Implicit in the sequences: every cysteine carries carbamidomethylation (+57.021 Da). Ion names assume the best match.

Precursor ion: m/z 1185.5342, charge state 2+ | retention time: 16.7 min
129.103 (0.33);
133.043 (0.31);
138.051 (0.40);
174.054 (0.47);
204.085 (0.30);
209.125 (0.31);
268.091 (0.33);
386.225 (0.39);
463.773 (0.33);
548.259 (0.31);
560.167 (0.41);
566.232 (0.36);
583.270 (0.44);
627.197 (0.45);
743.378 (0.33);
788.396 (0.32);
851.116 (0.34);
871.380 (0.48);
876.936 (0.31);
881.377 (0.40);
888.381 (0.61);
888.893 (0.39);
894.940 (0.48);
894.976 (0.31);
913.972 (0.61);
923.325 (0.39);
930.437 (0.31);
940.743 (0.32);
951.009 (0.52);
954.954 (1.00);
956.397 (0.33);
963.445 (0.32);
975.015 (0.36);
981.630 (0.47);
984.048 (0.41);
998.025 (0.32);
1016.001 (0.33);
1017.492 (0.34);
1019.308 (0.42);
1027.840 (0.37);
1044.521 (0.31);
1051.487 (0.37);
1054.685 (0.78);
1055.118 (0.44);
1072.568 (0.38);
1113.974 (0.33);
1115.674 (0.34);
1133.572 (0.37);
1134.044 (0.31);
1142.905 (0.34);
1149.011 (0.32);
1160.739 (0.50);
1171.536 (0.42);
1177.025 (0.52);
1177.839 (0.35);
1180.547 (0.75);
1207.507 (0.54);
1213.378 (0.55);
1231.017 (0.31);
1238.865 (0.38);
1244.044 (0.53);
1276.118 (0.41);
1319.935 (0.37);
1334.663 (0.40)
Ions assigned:
m/z 566.23: y5
m/z 881.38: y8
m/z 1180.55: y10
m/z 788.40: y14²⁺
m/z 923.33: b8
m/z 133.04: a1
m/z 1177.03: p-NH3²⁺
Best match: CCSTTQGQGPIWLSEVSCSGR
Match confidence: 90%
Modified residues: only the fixed ones
Chemical formula: C95H152N30O35S3
Theoretical neutral mass: 2369.0199 Da
Error: +14.3 ppm
Share of listed intensity explained: 12%
Bond coverage: 5 of 20
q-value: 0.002
Neutral mass: 2369.054 Da
Order taken from the database: C1-G7, G9-I11, W12-L13, S14-V16, S17-R21

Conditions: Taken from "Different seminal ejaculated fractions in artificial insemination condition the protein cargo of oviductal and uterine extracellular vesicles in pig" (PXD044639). Sample organism: Sus scrofa domesticus. Sows were inseminated with one of three cumulative boar ejaculate fractions (F1 sperm-rich fraction; F2 F1 plus intermediate fraction; F3 F2 plus post-sperm-rich fraction) or left non-inseminated as controls, with five sows per group. Six days later, extracellular vesicles were isolated from oviductal and uterine flushings and their protein cargo was profiled. These runs appear to be oviductal samples, with the four groups coded A–D. Conditions of this sample: strain: Large White x Landrace crossbred sows; time: day 6 after onset of estrus or insemination; method: Agilent 6550 Q-TOF, reversed-phase C18, positive ESI, auto MS/MS. The proteins had been digested by trypsin. Which fragmentation method? CID.